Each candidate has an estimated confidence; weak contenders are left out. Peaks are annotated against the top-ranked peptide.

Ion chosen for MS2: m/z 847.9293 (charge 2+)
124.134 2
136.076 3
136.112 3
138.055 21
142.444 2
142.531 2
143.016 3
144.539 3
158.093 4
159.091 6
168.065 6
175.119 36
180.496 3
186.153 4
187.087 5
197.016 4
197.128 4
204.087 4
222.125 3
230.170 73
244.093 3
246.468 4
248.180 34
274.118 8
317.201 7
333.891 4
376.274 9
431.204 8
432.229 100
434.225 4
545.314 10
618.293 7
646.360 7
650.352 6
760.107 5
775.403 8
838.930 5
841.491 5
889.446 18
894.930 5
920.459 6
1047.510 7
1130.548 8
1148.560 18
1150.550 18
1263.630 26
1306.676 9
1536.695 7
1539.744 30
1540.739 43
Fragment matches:
y1-NH3	158.093
Imm-W	159.091
y1	175.119
tag ion	230.170
internal EN	244.093
internal SW	274.118
b1	317.201
y3-NH3	431.204
b2	432.229
b3	545.314
b4	646.360
b5	775.403
precursor-H2O 2+	838.930
b6	889.446
y8	920.459
b8	1047.510
b9-H2O	1130.548
b9	1148.560
y10	1150.550
y11	1263.630
Top hit: (tmt)-SDITENSATVSWR
Estimated confidence: near certain
Modifications: a TMT 6/10/11-plex tag on the N-terminus; Molecular formula: C69[13C]4H116N19[15N]O26; Monoisotopic mass: 1693.8474 Da; Explained intensity: 60%; Taxon: Homo sapiens; Neutral mass: 1693.844 Da; Order taken from the database: S7-A8, V10-W12

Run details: Source organism: Homo sapiens. The sample: material: lung tissue; clinical group: never-smoker lung adenocarcinoma without EGFR or ALK alteration; extract: tryptic peptides, high-pH reversed-phase fraction, global proteome; fraction: 1. Digestion enzyme: trypsin. Acquisition: HCD on Q Exactive.